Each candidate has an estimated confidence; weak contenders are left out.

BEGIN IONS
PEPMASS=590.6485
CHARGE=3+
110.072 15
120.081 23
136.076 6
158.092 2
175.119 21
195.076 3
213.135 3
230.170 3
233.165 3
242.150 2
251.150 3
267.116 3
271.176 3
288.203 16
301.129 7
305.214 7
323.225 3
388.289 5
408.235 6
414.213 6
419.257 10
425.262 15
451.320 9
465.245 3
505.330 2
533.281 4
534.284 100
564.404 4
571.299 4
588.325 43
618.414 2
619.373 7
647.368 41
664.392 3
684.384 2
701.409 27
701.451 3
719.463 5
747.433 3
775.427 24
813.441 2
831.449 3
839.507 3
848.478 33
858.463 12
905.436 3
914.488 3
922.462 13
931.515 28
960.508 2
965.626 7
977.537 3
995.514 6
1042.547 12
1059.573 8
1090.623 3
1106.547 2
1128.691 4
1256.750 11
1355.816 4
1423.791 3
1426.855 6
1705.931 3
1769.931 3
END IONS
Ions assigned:
m/z 110.072: imm. H
m/z 120.081: imm. F
m/z 136.076: imm. Y
m/z 158.092: y1-NH3
m/z 175.119: y1
m/z 213.135: y3²⁺
m/z 242.150: internal LQ
m/z 251.150: internal HL
m/z 271.176: y2-NH3
m/z 288.203: y2
m/z 301.129: internal YH
m/z 305.214: cleaved tag
m/z 408.235: y3-NH3
m/z 414.213: internal LYH
m/z 419.257: b1
m/z 425.262: y3
m/z 534.284: b2
m/z 571.299: y4-NH3
m/z 588.325: y4
m/z 619.373: a3
m/z 647.368: b3
m/z 684.384: y5-NH3
m/z 701.409: y5
m/z 747.433: a4
m/z 775.427: b4
m/z 831.449: y6-NH3
m/z 848.478: y6
m/z 858.463: b5-CH4SO
m/z 905.436: b5-NH3
m/z 922.462: b5
m/z 931.515: y7-CH4SO
m/z 995.514: y7
m/z 1059.573: y8-CH4SO
m/z 1106.547: y8-NH3
m/z 1769.931: precursor
Likeliest peptide: [TMTpro]-NDLQM[Oxidation]FLYHLR
Confidence: secure
Elemental formula: C74[13C]7H125N19[15N]2O21S | Calculated mass: 1768.9255 Da | Matched intensity: 81% | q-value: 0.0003 | Protein: Solute carrier family 12 member 7 isoform X1 (SLC12A7, A0A9F2QW73) | Species: Python bivittatus | Order taken from the database: none

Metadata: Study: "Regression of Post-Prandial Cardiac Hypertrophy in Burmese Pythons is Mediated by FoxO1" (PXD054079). Material from Python bivittatus was analysed. Sample conditions: material: heart ventricle tissue; mixed: pooled feeding timepoints (TMT multiplex). Proteolysis was carried out with trypsin. Acquired on Q Exactive HF-X. Note that fragments of known charge are reported as if singly charged.